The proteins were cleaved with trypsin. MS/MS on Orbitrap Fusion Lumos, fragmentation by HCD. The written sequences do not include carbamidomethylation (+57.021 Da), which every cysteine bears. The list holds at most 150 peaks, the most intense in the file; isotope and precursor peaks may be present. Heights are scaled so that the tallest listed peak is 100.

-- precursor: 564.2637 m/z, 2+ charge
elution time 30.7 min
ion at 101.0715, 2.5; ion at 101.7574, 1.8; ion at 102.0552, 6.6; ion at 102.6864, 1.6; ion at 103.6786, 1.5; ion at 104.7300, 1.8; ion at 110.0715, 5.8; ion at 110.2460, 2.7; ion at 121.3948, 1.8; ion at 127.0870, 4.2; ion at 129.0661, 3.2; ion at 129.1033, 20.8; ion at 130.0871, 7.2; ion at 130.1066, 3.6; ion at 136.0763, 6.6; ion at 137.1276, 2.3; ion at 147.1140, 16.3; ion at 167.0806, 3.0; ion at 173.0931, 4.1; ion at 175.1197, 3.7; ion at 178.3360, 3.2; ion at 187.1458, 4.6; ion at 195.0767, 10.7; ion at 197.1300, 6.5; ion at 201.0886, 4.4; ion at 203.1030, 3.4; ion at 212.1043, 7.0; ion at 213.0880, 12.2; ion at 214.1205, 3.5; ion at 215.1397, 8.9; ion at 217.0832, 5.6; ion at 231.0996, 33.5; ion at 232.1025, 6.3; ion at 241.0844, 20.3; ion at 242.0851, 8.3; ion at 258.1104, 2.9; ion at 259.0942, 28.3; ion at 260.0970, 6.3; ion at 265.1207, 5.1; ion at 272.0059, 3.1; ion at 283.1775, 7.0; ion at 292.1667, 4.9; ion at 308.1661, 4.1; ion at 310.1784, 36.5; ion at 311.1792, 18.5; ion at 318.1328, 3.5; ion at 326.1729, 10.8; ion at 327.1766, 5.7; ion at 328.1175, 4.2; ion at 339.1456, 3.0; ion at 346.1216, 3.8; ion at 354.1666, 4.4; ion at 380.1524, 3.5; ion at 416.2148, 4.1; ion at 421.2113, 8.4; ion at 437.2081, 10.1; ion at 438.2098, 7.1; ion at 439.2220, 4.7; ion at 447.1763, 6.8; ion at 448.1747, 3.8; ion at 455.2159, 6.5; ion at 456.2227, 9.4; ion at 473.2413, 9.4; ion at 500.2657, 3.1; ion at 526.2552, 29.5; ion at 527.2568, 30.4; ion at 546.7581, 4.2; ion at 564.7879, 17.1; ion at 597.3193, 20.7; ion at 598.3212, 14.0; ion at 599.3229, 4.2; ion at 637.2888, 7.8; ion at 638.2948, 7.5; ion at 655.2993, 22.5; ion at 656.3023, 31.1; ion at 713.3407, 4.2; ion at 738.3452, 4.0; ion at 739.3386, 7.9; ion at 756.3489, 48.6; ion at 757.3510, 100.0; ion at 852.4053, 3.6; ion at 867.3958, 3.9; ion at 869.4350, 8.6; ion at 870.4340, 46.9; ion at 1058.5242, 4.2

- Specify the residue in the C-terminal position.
  Lysine (K)

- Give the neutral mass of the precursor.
  1126.513 Da, where the mass equals 2 times (m/z − 1.00728).

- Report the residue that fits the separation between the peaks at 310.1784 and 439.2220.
  A gap of 129.0436 fits glutamate (E), residue mass 129.0426.

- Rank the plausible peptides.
  EEITESEYK
Confidence in the match: confident, 99%

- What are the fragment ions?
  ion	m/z
y1	147.1140
y2	310.1784
y3	439.2220
y4	526.2552
y5	655.2993
y6	756.3489
y7	869.4350
b2	259.0942
y1-H2O	129.1033
y1-NH3	130.0871
y2-H2O	292.1667
y3-H2O	421.2113
y5-H2O	637.2888
y7-NH3	852.4053
b2-H2O	241.0844
b3-H2O	354.1666
b4-H2O	455.2159
a1	102.0552
a2	231.0996
int TES	318.1328
int TESE	447.1763
Y immonium	136.0763
y1-H2O 13C	130.1066
a2 13C	232.1025
b2-H2O 13C	242.0851
b2 13C	260.0970

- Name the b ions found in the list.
  b2.

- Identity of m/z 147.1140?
  Ion: y1. m/z: 147.1140. Corresponds to the last residue (K), charge 1+.